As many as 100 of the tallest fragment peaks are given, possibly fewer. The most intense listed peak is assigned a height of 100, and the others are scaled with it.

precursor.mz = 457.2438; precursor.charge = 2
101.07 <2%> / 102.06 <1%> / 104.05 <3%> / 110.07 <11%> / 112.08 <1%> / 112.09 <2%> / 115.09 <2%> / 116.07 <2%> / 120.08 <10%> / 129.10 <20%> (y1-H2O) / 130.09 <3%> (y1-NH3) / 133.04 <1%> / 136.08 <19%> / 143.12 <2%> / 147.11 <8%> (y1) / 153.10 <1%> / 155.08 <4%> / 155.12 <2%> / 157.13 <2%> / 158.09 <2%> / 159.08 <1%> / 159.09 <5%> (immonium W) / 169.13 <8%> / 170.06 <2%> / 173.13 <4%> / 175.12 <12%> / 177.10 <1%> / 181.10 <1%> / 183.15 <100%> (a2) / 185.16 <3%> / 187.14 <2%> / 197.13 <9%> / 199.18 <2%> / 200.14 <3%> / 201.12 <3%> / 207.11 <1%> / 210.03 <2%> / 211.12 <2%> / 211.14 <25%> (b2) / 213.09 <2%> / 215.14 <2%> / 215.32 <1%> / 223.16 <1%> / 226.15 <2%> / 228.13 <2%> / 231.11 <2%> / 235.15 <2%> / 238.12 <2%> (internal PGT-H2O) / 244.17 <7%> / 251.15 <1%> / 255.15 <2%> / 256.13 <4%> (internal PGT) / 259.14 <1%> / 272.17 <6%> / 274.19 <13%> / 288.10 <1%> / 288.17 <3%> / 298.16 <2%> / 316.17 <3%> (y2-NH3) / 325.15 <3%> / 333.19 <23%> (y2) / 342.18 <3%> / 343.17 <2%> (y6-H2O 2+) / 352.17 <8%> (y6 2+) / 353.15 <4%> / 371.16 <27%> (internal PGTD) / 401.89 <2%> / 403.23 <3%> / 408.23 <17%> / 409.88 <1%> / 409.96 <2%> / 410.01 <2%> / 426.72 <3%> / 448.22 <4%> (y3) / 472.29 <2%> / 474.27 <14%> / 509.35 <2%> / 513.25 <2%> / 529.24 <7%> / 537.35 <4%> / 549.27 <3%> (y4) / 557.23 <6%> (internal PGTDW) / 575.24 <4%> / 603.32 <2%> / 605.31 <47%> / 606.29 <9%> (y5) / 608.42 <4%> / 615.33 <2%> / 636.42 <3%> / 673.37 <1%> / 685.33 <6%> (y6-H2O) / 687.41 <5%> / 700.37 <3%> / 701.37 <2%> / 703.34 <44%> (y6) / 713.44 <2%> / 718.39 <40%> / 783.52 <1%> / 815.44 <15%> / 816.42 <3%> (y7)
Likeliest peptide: PIPGTDWK (confidence 0.99)
Molecular formula: C43H64N10O12; Theoretical neutral mass: 912.4705 Da; Error: +2.8 ppm; Intensity explained: 45%; Bond coverage: 7 of 7; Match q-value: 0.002; Observed mass: 912.473 Da; Specificity: one end was not made by the enzyme; Residues whose order the peaks leave open: none

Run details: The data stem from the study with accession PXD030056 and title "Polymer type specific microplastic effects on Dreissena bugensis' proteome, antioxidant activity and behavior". Taxon: Dreissena rostriformis bugensis. Digestive gland lysed in urea/thiourea/CHAPS buffer, sonicated, reduced, alkylated and trypsin-digested in solution; nano-LC on PepMap C18 (50 cm) with 170 min gradient; Q Exactive HF-X data-dependent acquisition, top 15. Sample conditions: material: digestive gland. The digesting enzyme was trypsin. Spectra were acquired on Q Exactive HF-X.